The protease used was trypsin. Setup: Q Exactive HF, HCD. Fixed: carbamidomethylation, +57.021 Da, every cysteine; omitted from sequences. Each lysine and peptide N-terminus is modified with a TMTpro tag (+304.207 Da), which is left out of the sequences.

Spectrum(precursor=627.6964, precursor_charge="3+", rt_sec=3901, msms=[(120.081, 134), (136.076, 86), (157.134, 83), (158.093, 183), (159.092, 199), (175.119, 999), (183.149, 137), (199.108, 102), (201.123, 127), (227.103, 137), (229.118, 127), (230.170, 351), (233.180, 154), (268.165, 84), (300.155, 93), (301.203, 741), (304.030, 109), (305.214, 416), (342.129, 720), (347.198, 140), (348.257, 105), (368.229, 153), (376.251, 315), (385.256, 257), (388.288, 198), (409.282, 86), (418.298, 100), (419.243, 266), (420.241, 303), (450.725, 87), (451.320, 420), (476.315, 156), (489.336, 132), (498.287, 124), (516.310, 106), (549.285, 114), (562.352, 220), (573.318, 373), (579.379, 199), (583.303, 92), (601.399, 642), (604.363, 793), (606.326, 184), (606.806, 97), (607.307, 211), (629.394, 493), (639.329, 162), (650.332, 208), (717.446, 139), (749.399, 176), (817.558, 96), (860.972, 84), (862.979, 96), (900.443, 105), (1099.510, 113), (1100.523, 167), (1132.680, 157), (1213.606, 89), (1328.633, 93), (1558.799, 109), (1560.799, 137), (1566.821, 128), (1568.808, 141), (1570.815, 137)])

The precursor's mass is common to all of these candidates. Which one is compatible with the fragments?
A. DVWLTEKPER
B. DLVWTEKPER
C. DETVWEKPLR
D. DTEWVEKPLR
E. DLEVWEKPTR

Answer C: DETVWEKPLR. Matched ions (b and y): 2 for A, 2 for B, 9 for C, 6 for D and 2 for E.

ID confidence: 99%
Ion assignments: y1-NH3 158.093; W immonium 159.092; y1 175.119; cleaved tag 305.214; y3-NH3 368.229; y3 385.256; y4²⁺ 409.282; b1 420.241; b2 549.285; b3 650.332; b4 749.399; y4 817.558; y6 1132.680